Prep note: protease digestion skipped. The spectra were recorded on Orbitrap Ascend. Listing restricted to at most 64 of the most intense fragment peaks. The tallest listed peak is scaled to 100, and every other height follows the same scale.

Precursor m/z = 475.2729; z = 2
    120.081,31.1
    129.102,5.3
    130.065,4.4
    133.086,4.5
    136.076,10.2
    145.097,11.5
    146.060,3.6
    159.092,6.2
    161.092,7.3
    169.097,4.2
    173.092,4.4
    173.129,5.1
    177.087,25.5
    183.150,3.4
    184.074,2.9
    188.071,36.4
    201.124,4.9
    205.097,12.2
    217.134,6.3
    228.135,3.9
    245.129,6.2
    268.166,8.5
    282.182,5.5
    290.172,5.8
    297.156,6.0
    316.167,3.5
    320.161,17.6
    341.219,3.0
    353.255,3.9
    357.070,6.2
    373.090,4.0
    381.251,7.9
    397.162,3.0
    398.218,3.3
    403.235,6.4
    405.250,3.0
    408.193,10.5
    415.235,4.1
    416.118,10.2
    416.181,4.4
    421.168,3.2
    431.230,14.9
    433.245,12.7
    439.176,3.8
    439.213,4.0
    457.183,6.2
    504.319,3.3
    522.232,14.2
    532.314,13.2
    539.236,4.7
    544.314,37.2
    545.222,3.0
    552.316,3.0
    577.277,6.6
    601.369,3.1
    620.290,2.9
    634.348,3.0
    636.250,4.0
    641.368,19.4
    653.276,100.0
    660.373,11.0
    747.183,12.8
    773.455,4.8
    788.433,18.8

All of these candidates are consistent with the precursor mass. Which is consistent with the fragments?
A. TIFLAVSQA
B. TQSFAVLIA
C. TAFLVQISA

Choice C, TAFLVQISA. Totals of matched b and y ions: 0 for A, 0 for B and 8 for C.

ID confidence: 99%
Assigned peaks: 120.08 [imm F] | 177.09 [y2] | 320.16 [b3] | 532.31 [b5] | 433.25 [b4] | 145.10 [a2] | 660.37 [b6] | 290.17 [y3] | 773.46 [b7] | 173.09 [b2] | 415.24 [b4-H2O] | 504.32 [a5] | 405.25 [a4] | 341.22 [int LVQ]